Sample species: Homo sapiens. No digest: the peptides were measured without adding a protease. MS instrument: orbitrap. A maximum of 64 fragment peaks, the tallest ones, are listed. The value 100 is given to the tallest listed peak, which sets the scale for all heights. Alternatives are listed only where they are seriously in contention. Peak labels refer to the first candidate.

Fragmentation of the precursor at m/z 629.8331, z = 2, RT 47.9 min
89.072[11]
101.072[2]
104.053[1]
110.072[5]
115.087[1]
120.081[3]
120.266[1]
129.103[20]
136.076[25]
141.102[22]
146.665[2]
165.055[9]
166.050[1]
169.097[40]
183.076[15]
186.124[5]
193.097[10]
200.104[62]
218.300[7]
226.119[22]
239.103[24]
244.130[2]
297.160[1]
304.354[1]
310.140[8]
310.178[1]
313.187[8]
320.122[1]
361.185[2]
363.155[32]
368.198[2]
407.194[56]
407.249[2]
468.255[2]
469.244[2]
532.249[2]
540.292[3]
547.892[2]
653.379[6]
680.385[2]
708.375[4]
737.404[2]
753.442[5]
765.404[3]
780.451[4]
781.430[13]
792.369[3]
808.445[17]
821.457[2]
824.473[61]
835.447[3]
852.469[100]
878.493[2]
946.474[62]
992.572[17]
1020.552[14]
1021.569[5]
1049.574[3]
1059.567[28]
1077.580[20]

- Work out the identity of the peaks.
  * 239.103 = y2+
* 310.140 = y3+
* 407.194 = y4+
* 946.474 = y9+
* 1059.567 = y10+
* 200.104 = b2+
* 313.187 = b3+
* 680.385 = b6+
* 781.430 = b7+
* 852.469 = b8+
* 1020.552 = b10+
* 1077.580 = b11+
* 183.076 = b2-NH3+
* 835.447 = b8-NH3+
* 753.442 = a7+
* 824.473 = a8+
* 141.102 = internal AP-CO
* 169.097 = internal AP
* 226.119 = internal PAG
* 540.292 = internal PRNTA
* 101.072 = imm. Q
* 136.076 = imm. Y

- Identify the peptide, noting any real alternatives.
  1. AQLPRNTAPAGY, 0.99

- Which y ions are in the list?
  y2, y3, y4, y9 and y10.